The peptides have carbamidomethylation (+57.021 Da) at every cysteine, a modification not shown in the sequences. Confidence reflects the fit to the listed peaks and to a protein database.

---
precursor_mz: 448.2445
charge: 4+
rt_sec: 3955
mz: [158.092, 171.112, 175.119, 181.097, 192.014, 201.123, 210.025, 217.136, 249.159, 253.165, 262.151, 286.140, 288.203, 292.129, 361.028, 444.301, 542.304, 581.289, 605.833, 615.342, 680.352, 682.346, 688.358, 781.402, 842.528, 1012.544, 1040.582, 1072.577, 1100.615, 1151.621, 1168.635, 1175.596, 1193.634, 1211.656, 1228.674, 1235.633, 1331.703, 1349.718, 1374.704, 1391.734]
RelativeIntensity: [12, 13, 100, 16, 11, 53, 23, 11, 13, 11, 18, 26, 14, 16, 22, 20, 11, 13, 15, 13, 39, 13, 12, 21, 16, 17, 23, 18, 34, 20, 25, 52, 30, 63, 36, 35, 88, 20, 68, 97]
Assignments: y1 175.119, y3 444.301, y6 842.528, y8 1100.615, y9 1228.674, y10 1391.734, b2 171.112, b3 286.140, y1-NH3 158.092, y9-NH3 1211.656, y9-H2O(2+) 605.833, y10-NH3 1374.704, int YQ 292.129
Proposed sequence: LGDIYQEELRELRR
Estimated probability: 0.99
Other possibilities: none found
Calculated mass: 1788.9482 Da | Precursor error: +0.4 ppm | Share of listed intensity explained: 45% | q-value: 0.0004

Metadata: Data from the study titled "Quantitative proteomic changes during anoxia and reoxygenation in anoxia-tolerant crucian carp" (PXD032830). The study asks how the proteome of the anoxia-tolerant crucian carp responds to anoxia and reoxygenation. Brain, heart and liver from fish kept in normoxia, five days of anoxia, or five days of anoxia plus one day of reoxygenation (six fish per group) were analysed by label-free proteomics. Sample details: organism: Carassius carassius. The digestion used trypsin. Run on Q Exactive.